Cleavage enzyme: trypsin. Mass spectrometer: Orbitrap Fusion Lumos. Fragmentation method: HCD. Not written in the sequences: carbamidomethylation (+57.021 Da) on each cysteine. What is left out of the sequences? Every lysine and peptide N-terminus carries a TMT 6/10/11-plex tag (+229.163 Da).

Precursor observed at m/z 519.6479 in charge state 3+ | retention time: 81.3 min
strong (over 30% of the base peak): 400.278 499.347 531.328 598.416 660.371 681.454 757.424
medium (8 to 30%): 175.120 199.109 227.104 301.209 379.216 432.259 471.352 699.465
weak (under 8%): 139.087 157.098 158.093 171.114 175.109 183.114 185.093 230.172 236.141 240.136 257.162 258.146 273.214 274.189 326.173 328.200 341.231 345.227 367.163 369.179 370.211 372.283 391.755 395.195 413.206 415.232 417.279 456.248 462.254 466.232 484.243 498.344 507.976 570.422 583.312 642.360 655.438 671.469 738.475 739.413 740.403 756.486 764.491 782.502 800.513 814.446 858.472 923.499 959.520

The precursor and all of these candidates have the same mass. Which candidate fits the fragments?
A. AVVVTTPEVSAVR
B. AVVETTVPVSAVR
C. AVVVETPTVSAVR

Best fit: A
Tally of matched b and y ions: 16 for A, 8 for B and 10 for C.

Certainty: high, 99%
Assigned peaks:
y1-17	158.093
internal-AV	171.114
y1	175.120
internal-TP	199.109
internal-PE	227.104
cleaved tag	230.172
internal-VSA-18	240.136
y2-17	257.162
internal-VSA	258.146
a1	273.214
y2	274.189
b1	301.209
internal-PEV	326.173
y3-17	328.200
y3	345.227
y7-18^2	370.211
a2	372.283
y7^2	379.216
b2	400.278
internal-PEVS	413.206
y4-17	415.232
y4	432.259
a3	471.352
internal-PEVSA	484.243
b3	499.347
y5	531.328
a4	570.422
internal-PEVSAV	583.312
b4	598.416
y6-18	642.360
y6	660.371
a5	671.469
b5-18	681.454
b5	699.465
y7-18	739.413
y7-17	740.403
y7	757.424
b6-18	782.502
b6	800.513
y8	858.472
y9	959.520